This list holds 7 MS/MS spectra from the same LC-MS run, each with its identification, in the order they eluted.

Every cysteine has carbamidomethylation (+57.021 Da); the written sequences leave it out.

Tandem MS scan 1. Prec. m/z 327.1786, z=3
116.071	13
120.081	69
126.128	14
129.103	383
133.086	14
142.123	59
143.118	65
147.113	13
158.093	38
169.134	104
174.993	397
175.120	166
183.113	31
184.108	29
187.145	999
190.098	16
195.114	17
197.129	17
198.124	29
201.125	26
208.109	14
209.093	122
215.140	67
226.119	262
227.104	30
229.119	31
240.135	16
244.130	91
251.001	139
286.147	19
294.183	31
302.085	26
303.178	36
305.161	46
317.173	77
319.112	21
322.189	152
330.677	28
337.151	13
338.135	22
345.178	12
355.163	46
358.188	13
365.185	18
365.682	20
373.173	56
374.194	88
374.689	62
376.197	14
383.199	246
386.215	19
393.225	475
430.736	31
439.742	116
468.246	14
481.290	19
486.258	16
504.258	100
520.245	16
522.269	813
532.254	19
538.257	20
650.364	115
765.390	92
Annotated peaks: {"y1": 175.120, "y2": 322.189, "y3": 393.225, "y4": 522.269, "y5": 650.364, "y6": 765.390, "y6^2": 383.199, "y7^2": 439.742, "b2": 215.140, "y1-17": 158.093, "y2-17": 305.161, "y3-17": 376.197, "y4-18": 504.258, "y5-17^2": 317.173, "y6-18^2": 374.194, "y6-17^2": 374.689, "y7-18^2": 430.736, "b2-18": 197.129, "a2": 187.145, "internal-ID-28": 201.125, "internal-ID": 229.119, "internal-DK": 244.130, "internal-DKE-18": 355.163, "internal-DKE": 373.173, "internal-IDKE": 486.258, "imm F": 120.081}
Top candidate: TIDKEAFR, very strong

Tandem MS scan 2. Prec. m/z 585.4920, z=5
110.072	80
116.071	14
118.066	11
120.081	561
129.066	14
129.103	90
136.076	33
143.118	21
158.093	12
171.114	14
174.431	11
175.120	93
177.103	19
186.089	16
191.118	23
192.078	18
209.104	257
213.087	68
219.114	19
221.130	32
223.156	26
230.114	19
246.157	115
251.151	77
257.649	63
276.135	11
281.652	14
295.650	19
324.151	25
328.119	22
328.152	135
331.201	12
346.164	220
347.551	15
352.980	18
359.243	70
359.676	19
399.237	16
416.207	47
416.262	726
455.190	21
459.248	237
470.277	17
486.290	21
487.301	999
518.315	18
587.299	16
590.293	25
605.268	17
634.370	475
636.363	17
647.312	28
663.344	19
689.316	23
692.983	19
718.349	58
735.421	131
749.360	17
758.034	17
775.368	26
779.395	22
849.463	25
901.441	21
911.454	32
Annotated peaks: {"y1": 175.120, "y2": 246.157, "y3": 359.243, "y4": 416.262, "y5": 487.301, "y6": 634.370, "y7": 735.421, "y8": 849.463, "b2": 209.104, "b3": 346.164, "b4": 459.248, "b5": 590.293, "b5^2": 295.650, "b6": 647.312, "b7": 718.349, "b7^2": 359.676, "b8": 775.368, "b13^2": 689.316, "y1-17": 158.093, "y4-17": 399.237, "y5-17": 470.277, "b3-18": 328.152, "internal-GA": 129.066, "internal-GL-28": 143.118, "internal-GL": 171.114, "internal-GAG": 186.089, "internal-FA-28": 191.118, "internal-DP": 213.087, "internal-FA": 219.114, "internal-HI-28": 223.156, "internal-HI": 251.151, "internal-AGF": 276.135, "internal-PDQN": 455.190, "imm H": 110.072, "imm F": 120.081}
Top candidate: AHHIMGAGFGFHNIKDPDQNTFAGLAR at M+1, strong

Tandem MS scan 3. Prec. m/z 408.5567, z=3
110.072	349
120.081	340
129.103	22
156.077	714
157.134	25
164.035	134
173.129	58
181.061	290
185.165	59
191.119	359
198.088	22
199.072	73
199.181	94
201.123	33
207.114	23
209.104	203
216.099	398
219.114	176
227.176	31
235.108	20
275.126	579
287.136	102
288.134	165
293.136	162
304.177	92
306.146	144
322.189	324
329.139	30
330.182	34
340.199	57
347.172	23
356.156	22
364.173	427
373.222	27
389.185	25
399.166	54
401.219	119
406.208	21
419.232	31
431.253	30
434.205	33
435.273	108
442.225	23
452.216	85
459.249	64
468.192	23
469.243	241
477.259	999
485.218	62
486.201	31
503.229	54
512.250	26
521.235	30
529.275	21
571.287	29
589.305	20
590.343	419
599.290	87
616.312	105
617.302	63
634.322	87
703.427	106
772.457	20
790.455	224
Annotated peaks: {"y1": 156.077, "y2": 293.136, "y3": 364.173, "y4": 477.259, "y5": 590.343, "y6": 703.427, "y7": 790.455, "b2": 216.099, "b3": 287.136, "b4": 434.205, "b5": 521.235, "b6": 634.322, "y2-18": 275.126, "y4-18": 459.249, "b2-18": 198.088, "b2-17": 199.072, "b5-18": 503.229, "b6-18": 616.312, "a4": 406.208, "internal-SL-28": 173.129, "internal-AF-28": 191.119, "internal-LI-28": 199.181, "internal-SL": 201.123, "internal-FS-28": 207.114, "internal-AH": 209.104, "internal-AF": 219.114, "internal-LI": 227.176, "internal-FS": 235.108, "internal-AFS-18": 288.134, "internal-AFS": 306.146, "internal-LAH": 322.189, "internal-QAF": 347.172, "internal-AFSL": 419.232, "internal-ILAH": 435.273, "imm H": 110.072, "imm F": 120.081}
Top candidate: SQAFSLILAHH, very strong

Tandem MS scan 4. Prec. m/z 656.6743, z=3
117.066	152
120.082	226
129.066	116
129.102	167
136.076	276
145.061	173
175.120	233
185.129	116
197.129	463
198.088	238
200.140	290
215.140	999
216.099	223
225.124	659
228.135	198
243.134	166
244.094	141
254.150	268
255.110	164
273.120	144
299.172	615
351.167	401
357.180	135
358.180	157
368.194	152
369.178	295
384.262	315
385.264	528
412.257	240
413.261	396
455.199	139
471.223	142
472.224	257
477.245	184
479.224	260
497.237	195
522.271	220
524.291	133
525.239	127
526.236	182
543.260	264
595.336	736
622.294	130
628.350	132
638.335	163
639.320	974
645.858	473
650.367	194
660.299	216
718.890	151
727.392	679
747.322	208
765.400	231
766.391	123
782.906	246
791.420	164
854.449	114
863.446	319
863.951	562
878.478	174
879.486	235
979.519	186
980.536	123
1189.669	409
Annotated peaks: {"y1": 175.120, "y4": 522.271, "y5": 650.367, "y6": 765.400, "y7": 878.478, "y8": 979.519, "y10": 1189.669, "y10^2": 595.336, "y11^2": 645.858, "y12^2": 727.392, "y13^2": 791.420, "y15^2": 863.446, "b2": 243.134, "y12-17^2": 718.890, "y13-17^2": 782.906, "y15-18^2": 854.449, "b2-18": 225.124, "b4-18": 369.178, "b5-18": 497.237, "b6-18": 660.299, "a2": 215.140, "internal-GS-28": 117.066, "internal-GS": 145.061, "internal-SQ-18": 198.088, "internal-SQ": 216.099, "internal-GSQ-18": 255.110, "internal-GSQ": 273.120, "imm F": 120.082, "imm Y": 136.076, "y15^2 13C": 863.951}
Top candidate: ELGSQYTPLTIDKEAFR, very strong

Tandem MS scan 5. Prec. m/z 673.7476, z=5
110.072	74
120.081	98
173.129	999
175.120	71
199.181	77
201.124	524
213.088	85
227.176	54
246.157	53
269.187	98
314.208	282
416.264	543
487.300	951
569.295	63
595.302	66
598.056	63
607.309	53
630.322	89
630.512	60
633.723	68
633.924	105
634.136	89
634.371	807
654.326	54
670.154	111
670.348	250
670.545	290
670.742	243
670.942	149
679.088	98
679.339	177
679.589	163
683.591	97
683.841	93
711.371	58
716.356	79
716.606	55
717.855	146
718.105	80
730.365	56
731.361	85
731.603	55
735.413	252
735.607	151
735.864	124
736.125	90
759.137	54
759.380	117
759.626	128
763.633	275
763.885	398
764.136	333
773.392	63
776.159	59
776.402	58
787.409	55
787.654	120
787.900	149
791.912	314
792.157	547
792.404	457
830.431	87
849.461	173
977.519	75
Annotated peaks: {"y1": 175.120, "y2": 246.157, "y4": 416.264, "y5": 487.300, "y6": 634.371, "y7": 735.413, "y8": 849.461, "y9": 977.519, "y11^2": 595.302, "y15^2": 830.431, "y21^3": 759.380, "y29^5": 633.723, "b2": 201.124, "b3": 314.208, "b14^2": 711.371, "b16^3": 569.295, "b17^3": 607.309, "a2": 173.129, "prec-17^5": 670.348, "internal-LI-28": 199.181, "internal-DP": 213.088, "internal-LI": 227.176, "imm H": 110.072, "imm F": 120.081, "y29^5 13C": 633.924, "prec-17^5 13C": 670.545, "prec-17^5 13C2": 670.742, "prec-17^5 13C3": 670.942}
Top candidate: SLILAHHIM(ox)GAGFGFHNIKDPDQNTFAGLAR, very strong

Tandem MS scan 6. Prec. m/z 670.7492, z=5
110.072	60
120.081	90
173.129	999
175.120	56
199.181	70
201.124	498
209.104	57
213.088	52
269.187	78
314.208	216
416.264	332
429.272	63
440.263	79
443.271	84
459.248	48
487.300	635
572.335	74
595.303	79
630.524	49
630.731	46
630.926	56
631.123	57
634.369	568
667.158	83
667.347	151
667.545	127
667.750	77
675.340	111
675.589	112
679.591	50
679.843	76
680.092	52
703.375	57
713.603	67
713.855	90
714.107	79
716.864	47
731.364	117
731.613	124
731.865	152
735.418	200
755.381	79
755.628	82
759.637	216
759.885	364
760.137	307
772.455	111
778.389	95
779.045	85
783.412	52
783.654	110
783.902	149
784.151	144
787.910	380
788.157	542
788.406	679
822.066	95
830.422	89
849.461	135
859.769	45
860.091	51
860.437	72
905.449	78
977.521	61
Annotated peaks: {"y1": 175.120, "y4": 416.264, "y5": 487.300, "y6": 634.369, "y7": 735.418, "y8": 849.461, "y9": 977.521, "y11^2": 595.303, "y13^2": 716.864, "y15^2": 830.422, "y22^3": 778.389, "y23^3": 822.066, "y24^3": 859.769, "y25^3": 905.449, "y29^5": 630.524, "b2": 201.124, "b3": 314.208, "b7": 772.455, "b8^2": 443.271, "b14^2": 703.375, "a2": 173.129, "internal-AH": 209.104, "internal-DP": 213.088, "internal-LAHH": 459.248, "imm H": 110.072, "imm F": 120.081, "y29^5 13C": 630.731, "y29^5 13C2": 630.926, "y29^5 13C3": 631.123}
Top candidate: SLILAHHIMGAGFGFHNIKDPDQNTFAGLAR at M+1, strong

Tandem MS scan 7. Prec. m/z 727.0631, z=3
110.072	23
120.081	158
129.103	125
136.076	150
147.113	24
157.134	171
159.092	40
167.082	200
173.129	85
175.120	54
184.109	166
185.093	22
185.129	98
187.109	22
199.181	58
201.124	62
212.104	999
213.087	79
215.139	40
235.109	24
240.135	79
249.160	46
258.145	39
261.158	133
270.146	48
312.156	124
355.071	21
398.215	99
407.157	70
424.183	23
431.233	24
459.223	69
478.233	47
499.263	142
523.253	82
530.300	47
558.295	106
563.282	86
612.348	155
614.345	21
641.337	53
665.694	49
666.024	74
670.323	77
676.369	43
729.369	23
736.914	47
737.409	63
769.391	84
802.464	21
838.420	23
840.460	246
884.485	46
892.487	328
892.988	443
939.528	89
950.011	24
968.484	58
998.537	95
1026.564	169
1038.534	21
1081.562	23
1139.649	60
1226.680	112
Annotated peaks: {"y1": 147.113, "y2": 261.158, "y3": 398.215, "y4": 499.263, "y5": 612.348, "y7": 840.460, "y8": 939.528, "y9": 1026.564, "y10": 1139.649, "y11": 1226.680, "y13^2": 736.914, "y16^2": 892.487, "y18^3": 665.694, "b2": 185.129, "y1-18": 129.103, "a2": 157.134, "internal-PDV": 312.156, "internal-PNPD": 424.183, "internal-PDVF": 459.223, "internal-PNPDV": 523.253, "internal-PDVFV": 558.295, "internal-PNPDVF": 670.323, "imm H": 110.072, "imm F": 120.081, "y18^3 13C": 666.024, "y13^2 13C": 737.409, "y16^2 13C": 892.988}
Top candidate: LAPNPDVFVSLSVLDITHNK, very strong

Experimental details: Source species: Homo sapiens. Spectra were acquired by HCD fragmentation.